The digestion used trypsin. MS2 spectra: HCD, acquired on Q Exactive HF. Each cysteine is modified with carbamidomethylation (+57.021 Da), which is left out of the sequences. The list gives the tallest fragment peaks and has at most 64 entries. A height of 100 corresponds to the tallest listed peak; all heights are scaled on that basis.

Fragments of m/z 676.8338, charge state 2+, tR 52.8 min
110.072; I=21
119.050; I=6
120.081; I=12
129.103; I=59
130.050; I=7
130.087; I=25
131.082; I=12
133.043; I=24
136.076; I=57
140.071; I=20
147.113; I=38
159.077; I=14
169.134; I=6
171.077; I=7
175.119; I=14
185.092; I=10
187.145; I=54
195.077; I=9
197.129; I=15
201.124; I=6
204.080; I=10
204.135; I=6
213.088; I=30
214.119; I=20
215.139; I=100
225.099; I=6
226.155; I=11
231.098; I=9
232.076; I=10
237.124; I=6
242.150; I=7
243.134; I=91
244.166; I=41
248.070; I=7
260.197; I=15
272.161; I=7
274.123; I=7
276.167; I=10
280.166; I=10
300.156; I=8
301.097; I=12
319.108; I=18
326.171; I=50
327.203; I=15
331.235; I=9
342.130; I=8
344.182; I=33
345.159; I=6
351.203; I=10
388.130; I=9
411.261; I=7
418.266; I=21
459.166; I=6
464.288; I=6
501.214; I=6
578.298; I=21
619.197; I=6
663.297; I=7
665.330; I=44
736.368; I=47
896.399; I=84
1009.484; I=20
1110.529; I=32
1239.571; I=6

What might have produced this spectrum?
1. IETLCASCSALK | 99%

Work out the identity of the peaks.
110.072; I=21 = ?
119.050; I=6 = ?
120.081; I=12 = ?
129.103; I=59 = y1-H2O
130.050; I=7 = ?
130.087; I=25 = y1-NH3
131.082; I=12 = int(AS-CO)
133.043; I=24 = imm. C(cam)
136.076; I=57 = ?
140.071; I=20 = ?
147.113; I=38 = y1
159.077; I=14 = int(AS)
169.134; I=6 = ?
171.077; I=7 = ?
175.119; I=14 = ?
185.092; I=10 = ?
187.145; I=54 = ?
195.077; I=9 = ?
197.129; I=15 = ?
201.124; I=6 = ?
204.080; I=10 = int(CA-CO)
204.135; I=6 = ?
213.088; I=30 = int(ET-H2O)
214.119; I=20 = ?
215.139; I=100 = a2
225.099; I=6 = ?
226.155; I=11 = ?
231.098; I=9 = int(ET)
232.076; I=10 = int(CA)
237.124; I=6 = ?
242.150; I=7 = ?
243.134; I=91 = b2
244.166; I=41 = ?
248.070; I=7 = int(SC)
260.197; I=15 = y2
272.161; I=7 = int(SAL)
274.123; I=7 = int(LC)
276.167; I=10 = ?
280.166; I=10 = ?
300.156; I=8 = ?
301.097; I=12 = int(CAS-H2O)
319.108; I=18 = int(CAS)
326.171; I=50 = b3-H2O
327.203; I=15 = ?
331.235; I=9 = y3
342.130; I=8 = ?
344.182; I=33 = b3
345.159; I=6 = int(LCA)
351.203; I=10 = ?
388.130; I=9 = ?
411.261; I=7 = ?
418.266; I=21 = y4
459.166; I=6 = ?
464.288; I=6 = ?
501.214; I=6 = ?
578.298; I=21 = y5
619.197; I=6 = ?
663.297; I=7 = ?
665.330; I=44 = y6
736.368; I=47 = y7
896.399; I=84 = y8
1009.484; I=20 = y9
1110.529; I=32 = y10
1239.571; I=6 = y11

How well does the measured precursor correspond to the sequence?
Expected m/z 676.8311; deviation +4.0 ppm.

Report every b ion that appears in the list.
b2 and b3.

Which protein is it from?
Utrophin (Utrn, E9Q6R7), residues 855 to 866.